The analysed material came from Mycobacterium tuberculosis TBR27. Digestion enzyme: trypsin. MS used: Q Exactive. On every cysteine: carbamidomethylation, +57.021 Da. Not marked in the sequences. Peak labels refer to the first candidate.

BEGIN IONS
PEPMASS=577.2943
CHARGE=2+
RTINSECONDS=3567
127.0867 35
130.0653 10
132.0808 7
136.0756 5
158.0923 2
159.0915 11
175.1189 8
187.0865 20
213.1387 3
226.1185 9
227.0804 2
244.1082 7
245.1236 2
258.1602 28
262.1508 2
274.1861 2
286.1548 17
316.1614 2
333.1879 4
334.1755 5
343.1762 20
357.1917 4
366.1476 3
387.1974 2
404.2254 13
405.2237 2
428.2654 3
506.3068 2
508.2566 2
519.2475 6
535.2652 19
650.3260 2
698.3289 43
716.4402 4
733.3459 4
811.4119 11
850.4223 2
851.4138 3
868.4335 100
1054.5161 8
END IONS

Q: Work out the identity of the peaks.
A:
175.12 → y1 +R
262.15 → y2 +S
333.19 → y3 +A
404.23 → y4 +A
535.27 → y5 +M
698.33 → y6 +Y
811.41 → y7 +L
868.43 → y8 +G
1054.52 → y9 +W
286.15 → b2 +VW
343.18 → b3 +G
158.09 → y1-NH3
245.12 → y2-NH3
316.16 → y3-NH3
387.20 → y4-NH3
850.42 → y8-H2O
851.41 → y8-NH3
519.25 → y9-NH3²⁺
258.16 → a2
244.11 → int. WG
334.18 → int. GLY
357.19 → int. WGL
366.15 → int. YMA
136.08 → immonium Y
159.09 → immonium W
405.22 → y4 13C

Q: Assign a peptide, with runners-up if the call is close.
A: VWGLYMAASR (firm, 99%)

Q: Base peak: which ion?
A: The identity of the m/z 868.4335 peak is y8: the last 8 residues (GLYMAASR), charge 1+.

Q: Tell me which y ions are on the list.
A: y1, y2, y3, y4, y5, y6, y7, y8 and y9.

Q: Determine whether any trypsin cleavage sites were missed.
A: No missed cleavages.